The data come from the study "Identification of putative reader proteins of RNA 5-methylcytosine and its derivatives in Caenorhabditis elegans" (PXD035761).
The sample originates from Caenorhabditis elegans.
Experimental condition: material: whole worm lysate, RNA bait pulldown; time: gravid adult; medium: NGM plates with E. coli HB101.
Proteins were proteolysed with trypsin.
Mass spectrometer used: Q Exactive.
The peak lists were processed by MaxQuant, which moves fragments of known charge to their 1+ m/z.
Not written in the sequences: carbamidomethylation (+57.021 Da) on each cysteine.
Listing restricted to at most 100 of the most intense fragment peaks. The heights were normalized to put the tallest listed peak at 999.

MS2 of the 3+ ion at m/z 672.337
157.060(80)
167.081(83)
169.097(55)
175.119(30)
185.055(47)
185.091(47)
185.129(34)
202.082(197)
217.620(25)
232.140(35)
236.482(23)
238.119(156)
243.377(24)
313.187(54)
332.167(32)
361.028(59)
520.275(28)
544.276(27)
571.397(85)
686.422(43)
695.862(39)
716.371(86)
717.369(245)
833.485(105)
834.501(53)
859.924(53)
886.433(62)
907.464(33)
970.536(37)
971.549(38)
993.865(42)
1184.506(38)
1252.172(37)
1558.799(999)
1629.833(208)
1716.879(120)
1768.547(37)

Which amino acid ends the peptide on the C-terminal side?
That is arginine (R).

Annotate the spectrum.
175.119: y1 +R, 232.140: y2 +G, 571.397: y5 +LLL, 686.422: y6 +D, 833.485: y7 +F, 970.536: y8 +H, 695.862: y11++ +YEQ, 1558.799: y13 +PA, 1629.833: y14 +A, 1716.879: y15 +S, 907.464: y16++ +P, 202.082: b2 +SN, 185.055: b2-NH3, 167.081: PS-H2O internal, 169.097: AP internal, 185.091: PS internal

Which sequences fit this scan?
SNPSAPAYEQHFDLLLGR
Confidence: secure, 99%

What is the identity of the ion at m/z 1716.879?
That peak, m/z 1716.879, is y15: the last 15 residues (SAPAYEQHFDLLLGR), charge 1+.

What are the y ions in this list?
y1, y2, y5, y6, y7, y8, y11, y13, y14, y15 and y16.

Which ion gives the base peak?
The peak at m/z 1558.799 is the ion y13, which here means the last 13 residues (PAYEQHFDLLLGR), charge 1+.